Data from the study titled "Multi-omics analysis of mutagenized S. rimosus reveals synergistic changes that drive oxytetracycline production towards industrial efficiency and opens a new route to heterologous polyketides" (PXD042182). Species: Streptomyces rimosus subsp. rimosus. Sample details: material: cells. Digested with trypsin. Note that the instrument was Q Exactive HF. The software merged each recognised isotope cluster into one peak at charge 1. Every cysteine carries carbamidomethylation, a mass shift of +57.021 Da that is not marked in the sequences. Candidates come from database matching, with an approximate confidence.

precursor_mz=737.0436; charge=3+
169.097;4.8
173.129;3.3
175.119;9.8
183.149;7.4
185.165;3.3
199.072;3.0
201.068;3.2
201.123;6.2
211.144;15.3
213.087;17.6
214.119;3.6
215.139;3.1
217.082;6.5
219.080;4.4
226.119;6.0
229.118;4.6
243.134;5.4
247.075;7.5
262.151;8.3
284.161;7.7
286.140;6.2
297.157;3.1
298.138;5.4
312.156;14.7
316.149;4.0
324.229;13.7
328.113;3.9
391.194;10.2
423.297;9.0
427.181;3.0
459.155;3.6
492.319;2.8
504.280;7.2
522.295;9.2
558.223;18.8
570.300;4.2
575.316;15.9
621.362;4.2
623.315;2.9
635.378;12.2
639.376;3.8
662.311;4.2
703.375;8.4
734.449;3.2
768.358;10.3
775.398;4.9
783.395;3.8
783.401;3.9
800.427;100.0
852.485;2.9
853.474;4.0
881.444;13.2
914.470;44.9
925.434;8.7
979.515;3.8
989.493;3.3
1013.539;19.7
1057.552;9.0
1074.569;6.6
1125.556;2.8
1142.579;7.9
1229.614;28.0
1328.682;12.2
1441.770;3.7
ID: MDPDVPLIVSEVNPQAISER
P(correct): 0.99
Modified residues: none
Chemical formula: C95H157N25O33S
Share of listed intensity explained: 82%
Backbone bonds with an ion: 15 of 19
Species: Streptomyces rimosus
Neutral mass: 2208.109 Da
Interpreted peaks: 173.13 is internal IS-CO, 175.12 is y1, 183.15 is internal PL-CO, 199.07 is internal SE-H2O, 201.12 is internal IS, 211.14 is internal PL, 213.09 is internal DP, 214.12 is internal VN, 217.08 is internal SE, 219.08 is a2, 226.12 is internal PQ, 229.12 is internal EV, 247.08 is b2, 297.16 is internal PQA, 298.14 is internal VSE-H2O, 312.16 is internal PDV, 316.15 is internal VSE, 324.23 is internal PLI, 328.11 is internal DPD, 391.19 is y3, 423.30 is internal VPLI, 427.18 is internal DPDV, 459.16 is b4, 504.28 is y4, 522.30 is internal PDVPL, 558.22 is b5, 575.32 is y5, 635.38 is internal PDVPLI, 639.38 is internal PLIVSE, 703.38 is y6, 768.36 is b7, 783.40 is y7-NH3, 800.43 is y7, 881.44 is b8, 914.47 is y8, 1013.54 is y9, 1125.56 is y10-NH3, 1142.58 is y10, 1229.61 is y11, 1328.68 is y12, 1441.77 is y13